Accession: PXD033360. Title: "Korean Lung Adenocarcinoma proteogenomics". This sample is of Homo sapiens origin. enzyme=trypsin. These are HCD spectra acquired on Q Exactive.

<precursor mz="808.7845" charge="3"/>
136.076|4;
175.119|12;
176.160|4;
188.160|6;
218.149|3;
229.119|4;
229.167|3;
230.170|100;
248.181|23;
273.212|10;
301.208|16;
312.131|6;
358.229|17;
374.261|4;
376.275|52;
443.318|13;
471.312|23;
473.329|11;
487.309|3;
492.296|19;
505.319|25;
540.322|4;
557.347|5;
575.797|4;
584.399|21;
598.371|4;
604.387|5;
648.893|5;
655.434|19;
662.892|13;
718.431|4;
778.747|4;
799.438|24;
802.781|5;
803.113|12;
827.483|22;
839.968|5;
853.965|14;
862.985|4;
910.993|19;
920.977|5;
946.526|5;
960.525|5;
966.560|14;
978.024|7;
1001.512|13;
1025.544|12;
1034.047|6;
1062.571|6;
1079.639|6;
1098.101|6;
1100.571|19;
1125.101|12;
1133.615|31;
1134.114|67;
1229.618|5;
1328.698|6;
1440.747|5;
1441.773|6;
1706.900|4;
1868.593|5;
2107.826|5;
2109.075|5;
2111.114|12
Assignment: (tmt)-AGLLAGDRLVEVN(-nh3)GENVEK(tmt), 70%; something unlisted, 30%
Precursor neutral mass: 2423.332 Da
Explained peaks:
230.170 tag ion
376.275 y1
505.319 y2
799.438 y12^2+
471.312 b3
827.483 b7
584.399 b4
655.434 b5
910.993 b16^2+
1100.571 y8
492.296 b8^2+
358.229 b2
301.208 b1
853.965 b15^2+
966.560 b8-NH3
662.892 b11^2+
443.318 a3
1001.512 y7
803.113 precursor-NH3^3+
1025.544 y17-NH3^2+
273.212 a1
1328.698 y10
1062.571 y18^2+
1441.773 y11
1079.639 b9-NH3
802.781 precursor-H2O^3+
1229.618 y9
604.387 y3
960.525 b17^2+
920.977 y15^2+
718.431 y4
229.119 int. VE
540.322 b9-NH3^2+
598.371 b10^2+
487.309 y2-H2O